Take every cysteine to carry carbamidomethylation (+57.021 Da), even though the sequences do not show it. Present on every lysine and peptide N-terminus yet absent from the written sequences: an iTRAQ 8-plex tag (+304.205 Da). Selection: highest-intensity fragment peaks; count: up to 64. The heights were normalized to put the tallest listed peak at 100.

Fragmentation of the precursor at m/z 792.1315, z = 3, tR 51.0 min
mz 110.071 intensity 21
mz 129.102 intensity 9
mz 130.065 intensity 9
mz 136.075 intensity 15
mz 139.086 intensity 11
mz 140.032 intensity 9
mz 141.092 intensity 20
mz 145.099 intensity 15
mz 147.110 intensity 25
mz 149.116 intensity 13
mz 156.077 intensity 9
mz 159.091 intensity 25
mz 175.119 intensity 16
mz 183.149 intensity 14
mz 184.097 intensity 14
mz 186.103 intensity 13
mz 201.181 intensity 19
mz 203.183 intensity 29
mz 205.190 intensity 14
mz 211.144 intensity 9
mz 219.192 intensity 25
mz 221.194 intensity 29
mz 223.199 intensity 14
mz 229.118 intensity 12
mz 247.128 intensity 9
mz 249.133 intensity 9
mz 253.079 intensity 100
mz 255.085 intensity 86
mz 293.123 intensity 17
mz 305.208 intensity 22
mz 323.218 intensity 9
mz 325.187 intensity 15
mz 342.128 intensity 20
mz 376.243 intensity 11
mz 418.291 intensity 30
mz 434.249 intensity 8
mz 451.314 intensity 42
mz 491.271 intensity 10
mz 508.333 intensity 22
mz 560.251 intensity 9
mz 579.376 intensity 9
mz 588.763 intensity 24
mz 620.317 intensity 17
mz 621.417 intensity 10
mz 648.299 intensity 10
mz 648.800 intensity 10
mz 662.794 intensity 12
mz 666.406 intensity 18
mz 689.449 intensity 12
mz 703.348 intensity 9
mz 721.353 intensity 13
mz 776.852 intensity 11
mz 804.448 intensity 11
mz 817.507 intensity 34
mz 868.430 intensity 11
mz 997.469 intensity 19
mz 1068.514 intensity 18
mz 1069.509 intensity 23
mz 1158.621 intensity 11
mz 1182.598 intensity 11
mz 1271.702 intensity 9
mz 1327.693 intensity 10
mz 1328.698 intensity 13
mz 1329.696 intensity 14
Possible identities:
* ISLAQPEDLPINLSGAK: 90%
PTMs: only the fixed ones
Molecular formula: C92[13C]14H180N26[15N]2O32
Calculated mass: 2373.3729 Da
Mass error: -0.1 ppm
Matched intensity: 16%
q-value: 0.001
Protein's organism: Penaeus vannamei
Order not shown by the fragments: S2-A4, P6-D8, P10-L13, G15-A16
What each peak is:
451.314: y1+
817.507: b5+
418.291: b1+
666.406: y4+
325.187: y4-NH3++
689.449: b4+
1158.621: b8+
1271.702: b9+
579.376: y3+

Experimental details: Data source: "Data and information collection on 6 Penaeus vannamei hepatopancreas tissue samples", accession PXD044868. The sample was taken from Penaeus vannamei. Conditions of this sample: material: hepatopancreas; treatment: white spot syndrome virus infection; time: 12 h post infection. Protein digestion was performed with trypsin. Analysis was carried out on Q Exactive HF.